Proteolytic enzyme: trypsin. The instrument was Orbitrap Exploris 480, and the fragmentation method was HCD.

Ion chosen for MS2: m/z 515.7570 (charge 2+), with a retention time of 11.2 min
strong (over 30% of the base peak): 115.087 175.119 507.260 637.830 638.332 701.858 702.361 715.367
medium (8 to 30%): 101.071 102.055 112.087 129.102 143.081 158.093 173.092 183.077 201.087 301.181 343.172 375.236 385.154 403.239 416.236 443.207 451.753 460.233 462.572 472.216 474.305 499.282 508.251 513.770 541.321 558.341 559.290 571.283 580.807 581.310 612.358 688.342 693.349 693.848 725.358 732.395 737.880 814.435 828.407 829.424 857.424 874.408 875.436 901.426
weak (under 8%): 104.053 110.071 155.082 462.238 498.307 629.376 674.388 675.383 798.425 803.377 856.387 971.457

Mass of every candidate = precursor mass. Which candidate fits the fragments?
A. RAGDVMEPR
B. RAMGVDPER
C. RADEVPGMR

C, i.e. RADEVPGMR. Count the b and y ions that match: 4 for A, 4 for B and 9 for C.

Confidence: 99%
What each peak is: 175.119: y1 | 460.233: y4 | 688.342: y6 | 803.377: y7 | 874.408: y8 | 343.172: b3 | 472.216: b4 | 571.283: b5 | 725.358: b7 | 158.093: y1-NH3 | 443.207: y4-NH3 | 102.055: Imm-E | 104.053: Imm-M | 112.087: Imm-R-NH3